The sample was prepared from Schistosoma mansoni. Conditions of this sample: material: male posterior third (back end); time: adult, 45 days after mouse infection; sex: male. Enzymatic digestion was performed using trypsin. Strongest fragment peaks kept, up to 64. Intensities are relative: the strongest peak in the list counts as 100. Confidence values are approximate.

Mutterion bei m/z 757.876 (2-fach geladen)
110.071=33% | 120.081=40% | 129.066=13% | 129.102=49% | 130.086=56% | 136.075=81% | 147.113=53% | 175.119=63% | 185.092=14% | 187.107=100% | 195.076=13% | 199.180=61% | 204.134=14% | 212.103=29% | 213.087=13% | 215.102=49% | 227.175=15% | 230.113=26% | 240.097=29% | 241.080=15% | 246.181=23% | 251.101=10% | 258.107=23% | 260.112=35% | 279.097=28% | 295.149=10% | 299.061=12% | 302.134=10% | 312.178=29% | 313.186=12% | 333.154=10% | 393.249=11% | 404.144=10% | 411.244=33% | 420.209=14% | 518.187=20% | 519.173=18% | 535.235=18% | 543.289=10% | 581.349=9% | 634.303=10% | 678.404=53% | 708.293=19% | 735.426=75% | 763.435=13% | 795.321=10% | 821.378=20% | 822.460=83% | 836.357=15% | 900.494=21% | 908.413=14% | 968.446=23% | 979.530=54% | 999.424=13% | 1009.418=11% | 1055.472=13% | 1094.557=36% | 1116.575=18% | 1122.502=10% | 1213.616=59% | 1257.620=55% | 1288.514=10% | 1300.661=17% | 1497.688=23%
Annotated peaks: 147.113 -> y1 +K | 246.181 -> y2 +V | 393.249 -> y3 +F | 763.435 -> y6 +QEL | 900.494 -> y7 +H | 1116.575 -> y9 +SE | 1213.616 -> y10 +P | 1300.661 -> y11 +S | 215.102 -> b2 +DV | 302.134 -> b3 +S | 1009.418 -> b9 | 1122.502 -> b10 +L | 129.102 -> y1-H2O | 130.086 -> y1-NH3 | 187.107 -> a2 | 708.293 -> int. PSEHQE | 110.071 -> immonium H | 120.081 -> immonium F
Candidate peptides:
1. DVSPSEHQELFVK (0.99)
PTMs: none
Chemical formula: C67H103N17O23
Intensity explained: 33%
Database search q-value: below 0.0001
Species: Schistosoma mansoni
Probable co-eluting peptide: LISSDYSDVDTDGK [z=2] - 204.134 -> y2 | 227.175 -> b2 | 420.209 -> y4 | 535.235 -> y5 | 634.303 -> y6 | 836.357 -> y8 | 999.424 -> y9 | 1288.514 -> y12